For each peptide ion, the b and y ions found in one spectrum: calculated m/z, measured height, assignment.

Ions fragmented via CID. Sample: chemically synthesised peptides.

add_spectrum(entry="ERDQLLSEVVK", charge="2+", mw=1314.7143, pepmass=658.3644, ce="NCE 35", mz_array=[246.181,281.166,286.151,345.250,378.206,401.178,421.722,474.292,486.243,515.793,529.237,535.777,561.324,585.312,593.843,642.321,674.408,755.405,787.492,842.437,915.551,971.479,1030.578,1070.548,1169.616,1186.679], intensity_array=[22,1,14,21,4,17,7,6,16,7,5,12,34,10,77,16,13,41,9,16,20,85,28,100,89,2], ann=["y2","y5^2+","b2","y3","b6^2+","b3","b7^2+","y4","b8^2+","y9^2+","b4","b9^2+","y5","b10^2+","y10^2+","b5","y6","b6","y7","b7","y8","b8","y9","b9","b10","y10"])

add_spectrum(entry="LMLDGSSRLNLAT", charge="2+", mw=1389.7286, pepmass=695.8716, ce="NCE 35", mz_array=[245.132,304.187,358.216,418.230,473.243,487.260,517.267,530.264,531.314,544.282,573.809,600.824,617.296,636.342,639.330,687.415,774.447,860.429,861.479,918.500,973.514,1033.527,1087.556,1146.611,1200.641,1271.678], intensity_array=[6,3,4,2,7,2,1,6,5,15,25,42,3,100,7,48,4,8,6,12,11,15,16,10,12,1], ann=["b2","y3","b3","y4","b4","b9^2+","y10^2+","b5","y5","b10^2+","y11^2+","b11^2+","b6","b12^2+","y12^2+","y6","y7","b8","y8","y9","b9","y10","b10","y11","b11","b12"])

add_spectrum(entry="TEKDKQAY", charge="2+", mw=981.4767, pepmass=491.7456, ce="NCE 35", mz_array=[182.081,231.098,237.613,253.118,301.661,359.193,365.690,376.701,381.177,401.209,441.222,474.219,509.272,602.314,624.299,730.373,752.394,801.410,881.436], intensity_array=[32,44,5,25,1,8,9,68,6,92,16,38,19,18,41,25,100,24,1], ann=["y1","b2","b4^2+","y2","b5^2+","b3","b6^2+","y6^2+","y3","b7^2+","y7^2+","b4","y4","b5","y5","b6","y6","b7","y7"])

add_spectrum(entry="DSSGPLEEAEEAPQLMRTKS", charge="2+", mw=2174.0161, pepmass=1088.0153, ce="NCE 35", mz_array=[491.294,557.257,622.334,686.299,735.418,745.369,809.891,815.342,863.477,866.433,886.379,914.959,920.923,943.470,960.530,971.447,986.986,1015.421,1030.502,1031.567,1035.494,1144.464,1160.609,1215.501,1289.652,1360.689,1489.732,1553.697,1618.774,1684.737,1840.838], intensity_array=[5,1,7,3,6,1,3,4,3,1,4,12,1,21,68,2,15,6,100,41,12,5,19,11,14,21,18,2,6,2,2], ann=["y4","b6","y5","b7","y6","y13^2+","y14^2+","b8","y7","y15^2+","b9","y16^2+","b17^2+","y17^2+","y8","b18^2+","y18^2+","b10","y19^2+","y9","b19^2+","b11","y10","b12","y11","y12","y13","b15","y14","b16","b17"])